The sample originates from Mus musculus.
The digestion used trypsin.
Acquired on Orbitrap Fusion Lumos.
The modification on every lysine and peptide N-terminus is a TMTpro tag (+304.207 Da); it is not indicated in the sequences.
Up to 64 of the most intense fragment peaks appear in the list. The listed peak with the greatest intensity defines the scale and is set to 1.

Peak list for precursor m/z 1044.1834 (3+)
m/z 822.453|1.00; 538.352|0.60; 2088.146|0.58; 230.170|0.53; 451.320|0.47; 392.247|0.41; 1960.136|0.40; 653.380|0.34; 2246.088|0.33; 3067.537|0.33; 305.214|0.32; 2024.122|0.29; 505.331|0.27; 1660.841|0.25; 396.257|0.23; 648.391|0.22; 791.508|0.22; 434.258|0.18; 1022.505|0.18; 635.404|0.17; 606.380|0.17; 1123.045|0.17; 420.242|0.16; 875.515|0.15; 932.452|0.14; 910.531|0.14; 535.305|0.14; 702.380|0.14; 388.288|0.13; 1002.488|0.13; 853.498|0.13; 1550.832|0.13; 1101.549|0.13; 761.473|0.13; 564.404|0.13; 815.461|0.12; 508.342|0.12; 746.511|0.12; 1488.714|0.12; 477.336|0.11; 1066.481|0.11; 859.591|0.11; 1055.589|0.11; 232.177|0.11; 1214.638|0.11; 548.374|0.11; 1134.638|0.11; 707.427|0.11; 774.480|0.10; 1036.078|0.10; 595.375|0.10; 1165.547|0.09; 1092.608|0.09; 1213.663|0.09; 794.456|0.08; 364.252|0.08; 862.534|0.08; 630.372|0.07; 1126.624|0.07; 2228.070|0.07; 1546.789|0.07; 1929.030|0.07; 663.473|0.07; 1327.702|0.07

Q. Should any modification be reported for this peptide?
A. Yes. Modification entry: oxidation on M8.

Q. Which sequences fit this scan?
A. SITTDPTM(ox)TSDNGSYFWDRPSK
Posterior probability: 0.99
Not ruled out: nothing close

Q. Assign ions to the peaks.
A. 451.32 y1 | 538.35 y2 | 635.40 y3 | 791.51 y4 | 396.26 y4^2+ | 1092.61 y6 | 1546.79 y10 | 1660.84 y11 | 392.25 b1 | 505.33 b2 | 606.38 b3 | 707.43 b4 | 822.45 b5 | 774.48 y4-NH3 | 364.25 a1 | 477.34 a2 | 794.46 a5 | 305.21 whole tag